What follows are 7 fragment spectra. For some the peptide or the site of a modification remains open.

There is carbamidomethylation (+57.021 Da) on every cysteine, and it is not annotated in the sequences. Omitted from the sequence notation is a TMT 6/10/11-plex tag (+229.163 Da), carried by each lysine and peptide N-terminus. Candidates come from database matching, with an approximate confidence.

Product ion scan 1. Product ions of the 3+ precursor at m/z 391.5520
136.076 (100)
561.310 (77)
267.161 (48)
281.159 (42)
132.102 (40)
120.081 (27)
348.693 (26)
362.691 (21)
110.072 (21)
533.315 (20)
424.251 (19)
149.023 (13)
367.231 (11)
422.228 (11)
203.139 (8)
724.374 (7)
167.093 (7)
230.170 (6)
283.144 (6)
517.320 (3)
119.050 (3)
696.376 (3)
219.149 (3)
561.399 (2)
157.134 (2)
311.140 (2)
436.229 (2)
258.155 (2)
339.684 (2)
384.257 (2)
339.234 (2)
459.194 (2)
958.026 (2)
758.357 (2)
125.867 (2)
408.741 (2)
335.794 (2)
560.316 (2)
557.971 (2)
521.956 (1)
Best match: HGHYFVAL
How sure: confident
Not ruled out: none
Bonds covered: 7 of 7 | Protein's organism: Homo sapiens | Measured neutral mass: 1171.634 Da | Residues whose order the peaks leave open: none
Peak identities: 132.102 y1, 203.139 y2, 367.231 b1, 424.251 b2, 561.310 b3, 281.159 b3²⁺, 724.374 b4, 362.691 b4²⁺, 436.229 b5²⁺, 339.234 a1, 533.315 a3, 696.376 a4, 283.144 YF-CO internal, 311.140 YF internal, 110.072 Imm-H, 120.081 Imm-F, 136.076 Imm-Y, 230.170 intact tag

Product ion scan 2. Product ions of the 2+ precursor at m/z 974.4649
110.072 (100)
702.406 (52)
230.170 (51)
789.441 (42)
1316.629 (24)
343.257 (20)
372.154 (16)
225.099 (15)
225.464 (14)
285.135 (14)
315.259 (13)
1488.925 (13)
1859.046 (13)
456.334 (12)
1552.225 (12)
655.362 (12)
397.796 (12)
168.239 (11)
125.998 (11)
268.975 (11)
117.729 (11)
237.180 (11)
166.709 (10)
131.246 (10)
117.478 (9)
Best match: ILMDSPEDADLFHSE
How sure: probable
Not ruled out: none
Bonds covered: 6 of 14 | Protein's organism: Homo sapiens | Measured neutral mass: 1946.915 Da | Residues whose order the peaks leave open: M3-D4, P6-D10, L11-F12, H13-E15
Peak identities: 372.154 y3, 343.257 b1, 456.334 b2, 702.406 b4, 789.441 b5, 1316.629 b10, 315.259 a1, 225.099 HS internal, 285.135 FH internal, 110.072 Imm-H, 230.170 intact tag

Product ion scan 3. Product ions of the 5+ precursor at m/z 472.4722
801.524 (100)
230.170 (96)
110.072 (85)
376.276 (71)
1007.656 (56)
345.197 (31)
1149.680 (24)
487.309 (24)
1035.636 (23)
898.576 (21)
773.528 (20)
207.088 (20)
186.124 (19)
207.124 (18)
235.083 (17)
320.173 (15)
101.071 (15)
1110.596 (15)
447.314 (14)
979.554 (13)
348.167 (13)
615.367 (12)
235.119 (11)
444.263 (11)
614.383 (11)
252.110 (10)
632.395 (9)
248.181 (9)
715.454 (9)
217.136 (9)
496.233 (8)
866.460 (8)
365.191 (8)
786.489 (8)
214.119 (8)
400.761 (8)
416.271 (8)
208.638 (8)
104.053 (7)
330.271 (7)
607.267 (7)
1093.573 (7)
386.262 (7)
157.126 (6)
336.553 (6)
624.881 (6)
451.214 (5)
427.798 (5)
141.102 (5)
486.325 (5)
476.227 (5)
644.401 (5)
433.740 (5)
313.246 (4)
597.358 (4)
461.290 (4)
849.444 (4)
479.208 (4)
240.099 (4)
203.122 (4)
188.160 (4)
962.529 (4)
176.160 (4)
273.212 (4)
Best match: DVKPHNVMID[Dehydrated]HQQK
How sure: probable
Not ruled out: none
Bonds covered: 11 of 13 | Protein's organism: Homo sapiens | Measured neutral mass: 2357.325 Da | Residues whose order the peaks leave open: D10-H11
Peak identities: 376.276 y1, 632.395 y3, 866.460 y5, 433.740 y5²⁺, 979.554 y6, 1110.596 y7, 345.197 b1, 444.263 b2, 801.524 b3, 898.576 b4, 1035.636 b5, 1149.680 b6, 624.881 b7²⁺, 486.325 y2-H2O, 487.309 y2-NH3, 614.383 y3-H2O, 615.367 y3-NH3, 849.444 y5-NH3, 962.529 y6-NH3, 1093.573 y7-NH3, 416.271 a2, 773.528 a3, 186.124 NV-CO internal, 207.088 D[Dehydrated]H-CO internal, 207.124 PH-CO internal, 214.119 NV internal, 235.083 D[Dehydrated]H internal, 235.119 PH internal, 252.110 HN internal, 348.167 ID[Dehydrated]H internal, 476.227 ID[Dehydrated]HQ internal, 479.208 MID[Dehydrated]H internal, 101.071 Imm-Q, 104.053 Imm-M, 110.072 Imm-H, 230.170 intact tag

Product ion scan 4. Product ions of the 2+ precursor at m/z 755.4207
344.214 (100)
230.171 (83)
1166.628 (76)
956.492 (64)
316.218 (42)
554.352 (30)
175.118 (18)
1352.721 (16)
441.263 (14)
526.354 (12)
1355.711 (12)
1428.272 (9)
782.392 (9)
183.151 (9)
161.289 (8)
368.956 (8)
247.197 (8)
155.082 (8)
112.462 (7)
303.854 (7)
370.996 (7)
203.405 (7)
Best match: NPLPVNSGQAQR
How sure: likely
Not ruled out: none
Measured neutral mass: 1508.827 Da
Peak identities: 175.118 y1, 956.492 y9, 1166.628 y11, 344.214 b1, 441.263 b2, 554.352 b3, 316.218 a1, 526.354 a3, 230.171 intact tag

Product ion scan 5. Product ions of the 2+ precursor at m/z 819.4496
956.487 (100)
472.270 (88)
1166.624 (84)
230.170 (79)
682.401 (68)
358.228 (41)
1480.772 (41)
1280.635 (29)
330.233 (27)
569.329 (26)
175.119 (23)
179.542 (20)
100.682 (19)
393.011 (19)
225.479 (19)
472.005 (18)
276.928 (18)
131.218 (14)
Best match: QNPLPVNSGQAQR
How sure: probable
Not ruled out: none
Bonds covered: 5 of 12 | Protein's organism: Homo sapiens | Measured neutral mass: 1636.885 Da | Residues whose order the peaks leave open: P5-Q12
Peak identities: 175.119 y1, 956.487 y9, 1166.624 y11, 358.228 b1, 472.270 b2, 569.329 b3, 682.401 b4, 330.233 a1, 230.170 intact tag

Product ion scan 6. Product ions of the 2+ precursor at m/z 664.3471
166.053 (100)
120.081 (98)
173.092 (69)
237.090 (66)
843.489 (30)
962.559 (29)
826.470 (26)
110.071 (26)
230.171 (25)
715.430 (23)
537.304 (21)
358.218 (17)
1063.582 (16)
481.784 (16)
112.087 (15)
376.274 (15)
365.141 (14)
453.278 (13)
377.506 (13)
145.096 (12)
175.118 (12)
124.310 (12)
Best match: RISEQFTAM[Oxidation]
How sure: confident
Not ruled out: none
Bonds covered: 4 of 8 | Measured neutral mass: 1326.680 Da | Residues whose order the peaks leave open: R1-E4, F6-T7
Peak identities: 166.053 y1, 237.090 y2, 715.430 b4, 358.218 b4²⁺, 843.489 b5, 173.092 y2-CH4SO, 537.304 b7-H2O²⁺, 112.087 Imm-R-NH3, 120.081 Imm-F, 230.171 intact tag

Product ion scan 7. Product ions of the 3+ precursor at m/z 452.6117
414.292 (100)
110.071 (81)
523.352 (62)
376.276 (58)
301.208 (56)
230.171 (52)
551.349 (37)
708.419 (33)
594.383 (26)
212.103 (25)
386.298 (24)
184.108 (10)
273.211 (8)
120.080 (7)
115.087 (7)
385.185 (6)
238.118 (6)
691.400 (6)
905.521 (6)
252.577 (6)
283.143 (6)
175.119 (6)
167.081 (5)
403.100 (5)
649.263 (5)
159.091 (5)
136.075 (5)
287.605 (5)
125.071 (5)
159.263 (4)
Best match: ALHPNAFK
How sure: confident
Not ruled out: none
Bonds covered: 6 of 7 | Protein's organism: Homo sapiens | Measured neutral mass: 1354.813 Da | Residues whose order the peaks leave open: A6-F7
Peak identities: 376.276 y1, 594.383 y3, 708.419 y4, 301.208 b1, 414.292 b2, 551.349 b3, 691.400 y4-NH3, 273.211 a1, 386.298 a2, 184.108 PN-CO internal, 212.103 PN internal, 283.143 PNA internal, 110.071 Imm-H, 120.080 Imm-F, 230.171 intact tag

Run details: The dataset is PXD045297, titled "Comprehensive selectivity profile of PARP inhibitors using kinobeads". Material from Homo sapiens was analysed. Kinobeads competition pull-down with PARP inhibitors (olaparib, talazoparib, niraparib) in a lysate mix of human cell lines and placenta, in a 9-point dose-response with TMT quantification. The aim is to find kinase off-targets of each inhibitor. The peptides result from digestion with trypsin.